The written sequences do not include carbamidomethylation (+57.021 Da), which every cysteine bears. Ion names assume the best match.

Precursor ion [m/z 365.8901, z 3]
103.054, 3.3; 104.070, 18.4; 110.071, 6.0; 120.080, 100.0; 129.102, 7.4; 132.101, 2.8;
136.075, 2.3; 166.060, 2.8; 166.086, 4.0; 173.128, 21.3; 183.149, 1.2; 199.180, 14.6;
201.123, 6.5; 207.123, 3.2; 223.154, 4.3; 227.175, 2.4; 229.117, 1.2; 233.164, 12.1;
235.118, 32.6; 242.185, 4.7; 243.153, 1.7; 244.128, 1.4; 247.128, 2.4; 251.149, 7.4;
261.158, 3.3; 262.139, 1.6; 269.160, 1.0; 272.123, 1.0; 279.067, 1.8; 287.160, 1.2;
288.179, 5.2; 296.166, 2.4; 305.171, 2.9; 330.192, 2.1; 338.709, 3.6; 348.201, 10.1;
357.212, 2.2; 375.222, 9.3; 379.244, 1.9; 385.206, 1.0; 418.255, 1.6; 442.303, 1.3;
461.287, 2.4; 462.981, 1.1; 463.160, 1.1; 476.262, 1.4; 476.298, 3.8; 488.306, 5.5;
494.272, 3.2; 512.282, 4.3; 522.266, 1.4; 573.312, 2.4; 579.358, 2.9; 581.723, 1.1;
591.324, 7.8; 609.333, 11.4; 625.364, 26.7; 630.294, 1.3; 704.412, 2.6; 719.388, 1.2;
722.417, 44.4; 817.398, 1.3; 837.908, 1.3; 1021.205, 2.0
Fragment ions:
immonium H	110.071
immonium F	120.080
y1	132.101
internal LL-CO	199.180
internal PH-CO	207.123
internal HL-CO	223.154
internal LL	227.175
y2-H2O	229.117
a2	233.164
internal PH	235.118
internal LK	242.185
internal KD	244.128
y2	247.128
internal HL	251.149
b2	261.158
internal LPH	348.201
y3-H2O	357.212
y3	375.222
internal HLK	379.244
y7++	418.255
internal LLPH	461.287
internal PHLK	476.298
y4	488.306
internal HLKD	494.272
internal PHLKD	591.324
y5	625.364
y6-H2O	704.412
y6	722.417
Plausible peptides:
* FLLPHLKDI | confident, 99%
Modified residues: none
Formula: C54H86N12O12
Calculated mass: 1094.6488 Da
Error: -0.3 ppm
From protein: Nucleolar protein 11 (NOL11, Q9H8H0)
Residues: 600-608
Measured neutral mass: 1094.648 Da

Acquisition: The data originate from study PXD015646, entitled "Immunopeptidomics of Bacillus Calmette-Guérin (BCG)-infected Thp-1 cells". These peptides were analyzed without prior protease digestion. Tandem mass spectra were obtained on Orbitrap Fusion Lumos.